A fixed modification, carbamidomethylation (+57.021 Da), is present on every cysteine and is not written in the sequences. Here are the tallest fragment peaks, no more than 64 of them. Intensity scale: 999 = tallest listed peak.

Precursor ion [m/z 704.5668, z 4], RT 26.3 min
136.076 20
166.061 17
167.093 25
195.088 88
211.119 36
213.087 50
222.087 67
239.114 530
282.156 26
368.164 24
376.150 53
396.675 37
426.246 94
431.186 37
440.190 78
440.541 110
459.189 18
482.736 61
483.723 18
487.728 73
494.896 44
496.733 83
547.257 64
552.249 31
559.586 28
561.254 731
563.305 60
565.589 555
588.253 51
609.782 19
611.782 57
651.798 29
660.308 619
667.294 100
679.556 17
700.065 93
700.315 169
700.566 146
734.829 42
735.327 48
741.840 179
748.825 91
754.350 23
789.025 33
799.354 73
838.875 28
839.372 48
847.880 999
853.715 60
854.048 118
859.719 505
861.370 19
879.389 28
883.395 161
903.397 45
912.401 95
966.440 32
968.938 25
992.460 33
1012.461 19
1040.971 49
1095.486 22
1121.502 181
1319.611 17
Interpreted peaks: 426.25: y4, 563.31: y5 +H, 282.16: y5^2, 966.44: y9, 483.72: y9^2, 611.78: y12^2 +GAQ, 1319.61: y13 +P, 660.31: y13^2, 440.54: y13^3, 741.84: y14^2 +Y, 494.90: y14^3, 799.35: y15^2 +D, 847.88: y16^2 +P, 565.59: y16^3, 912.40: y17^2 +E, 1012.46: y19^2 +SL, 1040.97: y20^2 +G, 789.03: y22^3 +HF, 859.72: y24^3 +PD, 239.11: b2 +TH, 588.25: b5 +PDH, 735.33: b6 +F, 368.16: b6^2, 396.68: b7^2 +G, 440.19: b8^2 +S, 992.46: b9 +L, 496.73: b9^2, 1121.50: b10 +E, 561.25: b10^2, 609.78: b11^2 +P, 667.29: b12^2 +D, 748.83: b13^2 +Y, 651.80: y13-NH3^2, 838.88: y16-H2O^2, 839.37: y16-NH3^2, 903.40: y17-H2O^2, 431.19: b8-H2O^2, 487.73: b9-H2O^2, 552.25: b10-H2O^2, 211.12: a2, 700.07: p-H2O^4, 700.32: p-NH3^4, 213.09: internal PD, 376.15: internal PDY, 136.08: immonium Y, 700.57: p-NH3^4 isotope
Top hit: THPDHFGSLEPDYPGAQSNSDHPGPR (confidence 99%)
Chemical formula: C121H171N37O42
Precursor mass error: -0.0 ppm
Matched intensity: 88%
Precursor neutral mass: 2814.238 Da

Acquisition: Conditions of this sample: run type: standard. Peptides were fragmented with HCD. No biological sample was used; the peptides were synthesised.